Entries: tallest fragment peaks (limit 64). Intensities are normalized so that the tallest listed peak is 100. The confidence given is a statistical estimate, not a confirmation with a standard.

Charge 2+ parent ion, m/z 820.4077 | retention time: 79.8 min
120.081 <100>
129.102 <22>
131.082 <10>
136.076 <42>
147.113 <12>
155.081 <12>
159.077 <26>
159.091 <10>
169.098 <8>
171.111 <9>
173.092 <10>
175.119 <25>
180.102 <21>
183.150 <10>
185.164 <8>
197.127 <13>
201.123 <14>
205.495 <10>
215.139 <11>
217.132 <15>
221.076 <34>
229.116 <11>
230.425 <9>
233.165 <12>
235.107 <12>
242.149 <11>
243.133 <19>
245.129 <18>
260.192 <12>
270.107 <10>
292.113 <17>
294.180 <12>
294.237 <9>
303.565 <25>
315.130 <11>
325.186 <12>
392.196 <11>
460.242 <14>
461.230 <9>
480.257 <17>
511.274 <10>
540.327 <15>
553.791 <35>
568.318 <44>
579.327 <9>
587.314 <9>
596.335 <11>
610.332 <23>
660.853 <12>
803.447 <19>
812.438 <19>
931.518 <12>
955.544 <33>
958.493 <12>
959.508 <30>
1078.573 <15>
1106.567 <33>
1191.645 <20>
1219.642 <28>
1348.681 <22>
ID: GTRPGVPFFFLEASD
Assignment confidence: 0.99
Modifications: none; Chemical formula: C77H110N18O22; Theoretical neutral mass: 1638.8042 Da; Share of listed intensity explained: 49%; Observed mass: 1638.801 Da; Peptide ends: one end was not made by the enzyme
Annotation: 221.076 is y2, 292.113 is y3, 159.077 is b2, 568.318 is b6, 812.438 is b8, 959.508 is b9, 480.257 is b9^2, 1106.567 is b10, 553.791 is b10^2, 610.332 is b11^2, 131.082 is a2, 540.327 is a6, 931.518 is a9, 1078.573 is a10, 155.081 is internal PG, 197.127 is internal VP, 215.139 is internal LE-CO, 217.132 is internal PF-CO, 243.133 is internal LE, 245.129 is internal PF, 392.196 is internal PFF, 120.081 is F immonium

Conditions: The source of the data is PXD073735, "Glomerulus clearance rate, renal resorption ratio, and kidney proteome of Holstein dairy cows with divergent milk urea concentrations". Organism of origin: Bos taurus. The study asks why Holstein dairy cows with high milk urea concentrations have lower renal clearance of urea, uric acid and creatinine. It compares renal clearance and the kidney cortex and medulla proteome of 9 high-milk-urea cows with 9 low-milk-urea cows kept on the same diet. Recorded for this sample: strain: German Holstein; material: kidney cortex and medulla; medium: total mixed ration, 15% crude protein. Protease used: trypsin. The experiment used Q Exactive HF as its mass spectrometer.